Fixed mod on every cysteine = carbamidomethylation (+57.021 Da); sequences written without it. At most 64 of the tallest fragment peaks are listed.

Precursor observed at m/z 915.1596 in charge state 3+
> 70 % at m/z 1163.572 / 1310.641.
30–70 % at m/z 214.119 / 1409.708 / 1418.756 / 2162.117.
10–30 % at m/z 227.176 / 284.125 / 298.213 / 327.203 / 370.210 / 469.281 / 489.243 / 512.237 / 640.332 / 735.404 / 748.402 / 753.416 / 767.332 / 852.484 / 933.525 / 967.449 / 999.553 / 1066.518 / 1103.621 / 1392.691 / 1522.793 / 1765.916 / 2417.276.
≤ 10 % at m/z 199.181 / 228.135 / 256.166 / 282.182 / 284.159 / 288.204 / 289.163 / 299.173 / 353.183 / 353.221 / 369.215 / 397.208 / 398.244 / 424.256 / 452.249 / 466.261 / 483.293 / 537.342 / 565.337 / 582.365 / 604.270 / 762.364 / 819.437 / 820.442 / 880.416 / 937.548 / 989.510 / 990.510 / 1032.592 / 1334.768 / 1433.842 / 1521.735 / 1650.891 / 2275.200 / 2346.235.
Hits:
- VNLAALPADIDKIVFPVSIYDAENR - 0.99
PTMs: none
Backbone bonds with an ion: 18 of 24
From protein: General stress protein 16U (yceD5, A0ABY3Z090)
Precursor neutral mass: 2742.457 Da
Order not fixed by the main ion series: V1-N2, P7-I10, A22-E23, N24-R25
Matched peaks: 214.12: b2, 228.14: int. NL, 256.17: int. LAA, 282.18: int. ALP, 284.13: int. PAD, 284.16: int. PVS, 289.16: y2, 299.17: int. NLA, 327.20: b3, 353.22: int. AALP, 370.21: int. NLAA, 397.21: int. LPAD, 398.24: b4, 452.25: b5-NH3, 469.28: b5, 489.24: y4, 512.24: int. PADID, 565.34: b6-NH3, 582.37: b6, 604.27: y5, 640.33: int. PADIDK, 767.33: y6, 880.42: y7, 967.45: y8, 1066.52: y9, 1163.57: y10, 1310.64: y11, 1334.77: b13, 1392.69: y12-NH3, 1409.71: y12, 1433.84: b14, 1522.79: y13, 1650.89: y14, 1765.92: y15, 2162.12: y19, 2275.20: y20, 2346.24: y21, 2417.28: y22

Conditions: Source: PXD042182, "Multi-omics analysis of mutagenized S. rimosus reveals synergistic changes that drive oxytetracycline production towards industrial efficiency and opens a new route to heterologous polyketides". The sample was obtained from Streptomyces rimosus subsp. rimosus. Conditions of this sample: material: cells. The sample was digested using trypsin. Acquired on Q Exactive HF. Fragment peaks have been charge-reduced to 1+ wherever their charge could be determined.